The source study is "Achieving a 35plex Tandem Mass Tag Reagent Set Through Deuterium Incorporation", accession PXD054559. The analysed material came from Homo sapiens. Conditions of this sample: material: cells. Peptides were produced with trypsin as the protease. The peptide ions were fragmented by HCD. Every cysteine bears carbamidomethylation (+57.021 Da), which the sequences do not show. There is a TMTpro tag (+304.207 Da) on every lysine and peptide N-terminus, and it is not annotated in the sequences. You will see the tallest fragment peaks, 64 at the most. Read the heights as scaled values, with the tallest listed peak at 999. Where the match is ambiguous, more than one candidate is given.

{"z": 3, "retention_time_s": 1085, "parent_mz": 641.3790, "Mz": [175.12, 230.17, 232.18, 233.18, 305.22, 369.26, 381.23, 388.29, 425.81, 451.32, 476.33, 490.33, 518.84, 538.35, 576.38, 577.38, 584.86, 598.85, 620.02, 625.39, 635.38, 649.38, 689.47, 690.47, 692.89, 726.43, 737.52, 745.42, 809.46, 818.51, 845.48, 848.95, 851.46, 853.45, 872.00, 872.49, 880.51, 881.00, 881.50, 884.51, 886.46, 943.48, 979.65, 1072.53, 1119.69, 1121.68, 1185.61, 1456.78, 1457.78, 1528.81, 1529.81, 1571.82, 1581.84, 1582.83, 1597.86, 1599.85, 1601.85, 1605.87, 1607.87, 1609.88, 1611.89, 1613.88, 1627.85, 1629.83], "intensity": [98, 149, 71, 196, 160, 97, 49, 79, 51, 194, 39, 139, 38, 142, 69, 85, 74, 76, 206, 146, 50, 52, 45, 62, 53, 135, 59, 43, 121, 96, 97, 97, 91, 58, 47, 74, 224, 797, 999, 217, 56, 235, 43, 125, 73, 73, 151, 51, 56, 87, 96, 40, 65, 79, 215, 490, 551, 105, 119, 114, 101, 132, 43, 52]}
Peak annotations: 451.32 (y1 +K), 538.35 (y2 +S), 625.39 (y3 +S), 726.43 (y4 +T), 886.46 (y5 +C), 943.48 (y6 +G), 1072.53 (y7 +E), 1185.61 (y8 +L), 737.52 (b1 +K), 369.26 (b1^2+), 425.81 (b2^2+ +L), 979.65 (b3 +E), 490.33 (b3^2+), 518.84 (b4^2+ +G), 598.85 (b5^2+ +C), 649.38 (b6^2+ +T), 692.89 (b7^2+ +S), 635.38 (p-H2O^3+), 305.22 (cleaved tag)
Peptide: KLEGCTSSK, high, 99%
Molecular formula: C64[13C]21H147N15[15N]6O25S
Calculated mass: 1921.1124 Da
Precursor error: +1.4 ppm
Explained intensity: 23%
Cleavages seen: 8 of 8
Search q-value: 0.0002
Taxon: Homo sapiens